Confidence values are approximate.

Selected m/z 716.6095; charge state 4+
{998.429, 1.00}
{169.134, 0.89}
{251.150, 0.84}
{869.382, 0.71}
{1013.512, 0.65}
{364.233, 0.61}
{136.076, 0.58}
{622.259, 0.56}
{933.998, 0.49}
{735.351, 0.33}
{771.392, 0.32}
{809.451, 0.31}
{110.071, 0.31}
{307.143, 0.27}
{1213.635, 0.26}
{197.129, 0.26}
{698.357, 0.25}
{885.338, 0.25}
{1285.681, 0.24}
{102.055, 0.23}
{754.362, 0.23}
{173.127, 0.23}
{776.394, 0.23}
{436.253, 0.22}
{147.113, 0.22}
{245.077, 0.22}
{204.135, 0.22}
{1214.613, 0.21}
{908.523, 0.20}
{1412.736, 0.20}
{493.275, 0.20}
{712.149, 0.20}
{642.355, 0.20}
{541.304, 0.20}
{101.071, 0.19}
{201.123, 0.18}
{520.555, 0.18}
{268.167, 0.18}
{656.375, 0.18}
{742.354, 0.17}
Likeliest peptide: IHLETC[Carbamidomethyl]DEPVASVQATVELETSHIGK (99%)
Modified residues: carbamidomethylation on C6; Chemical formula: C122H199N33O44S; Monoisotopic mass: 2862.4069 Da; Explained intensity: 66%; Cleavages seen: 14 of 25; Organism: Homo sapiens; Measured neutral mass: 2862.409 Da
Explained peaks: 101.07 = imm(Q) | 102.06 = imm(E) | 110.07 = imm(H) | 147.11 = y1+ | 169.13 = int(PV-CO) | 173.13 = int(TV-CO) | 197.13 = int(PV) | 201.12 = int(TV) | 204.14 = y2+ | 245.08 = int(DE) | 251.15 = b2+ | 268.17 = int(PVA) | 364.23 = b3+ | 493.28 = b4+ | 541.30 = y5+ | 642.36 = y6+ | 698.36 = y13-NH3++ | 754.36 = b6+ | 771.39 = y7+ | 869.38 = b7+ | 998.43 = b8+ | 1013.51 = y9+ | 1213.64 = y11+ | 1412.74 = y13+

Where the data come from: Species: Homo sapiens. Experimental condition: material: cerebrospinal fluid; method: label-free nanoLC-MS/MS, Q Exactive DDA Top12. Ion dissociation was performed by HCD.